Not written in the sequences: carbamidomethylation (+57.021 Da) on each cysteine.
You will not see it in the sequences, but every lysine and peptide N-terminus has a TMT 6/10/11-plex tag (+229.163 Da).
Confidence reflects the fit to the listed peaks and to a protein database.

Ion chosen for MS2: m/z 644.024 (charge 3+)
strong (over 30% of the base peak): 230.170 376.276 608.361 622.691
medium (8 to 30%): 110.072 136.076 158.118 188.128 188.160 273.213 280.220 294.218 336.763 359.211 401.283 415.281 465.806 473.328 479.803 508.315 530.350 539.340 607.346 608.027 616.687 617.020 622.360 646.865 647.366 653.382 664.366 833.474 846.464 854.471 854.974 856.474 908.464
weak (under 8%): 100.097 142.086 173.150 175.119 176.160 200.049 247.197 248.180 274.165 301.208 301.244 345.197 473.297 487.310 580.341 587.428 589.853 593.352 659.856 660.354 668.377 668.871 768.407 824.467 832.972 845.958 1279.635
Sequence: KLEEGM(+15.99)DNYK
Match confidence: near certain
Runners-up: none close
Theoretical neutral mass: 1929.0486 Da
Order taken from the database: L2-E3
Labelled peaks: imm(Y) 136.076; intact tag 230.170; b1^2 294.218; y1 376.276; b3^2 415.281; b4^2 479.803; b5^2 508.315; y2 539.340; b1 587.428; p-CH4SO^3 622.691; y3 653.382; y4 768.407; y6-CH4SO 908.464; y9-CH4SO 1279.635

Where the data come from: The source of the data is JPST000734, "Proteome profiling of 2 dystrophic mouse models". Sample from Mus musculus. Sample conditions: strain: C57BL/6 background; material: tibialis anterior muscle; health: mixed: healthy and Duchenne muscular dystrophy models; multiplexed genotypes: wild type, mdx, mdx52 (3 mice each); fraction: IEF fraction 59. Proteins were digested with trypsin. Data were collected with HCD fragmentation on Q Exactive.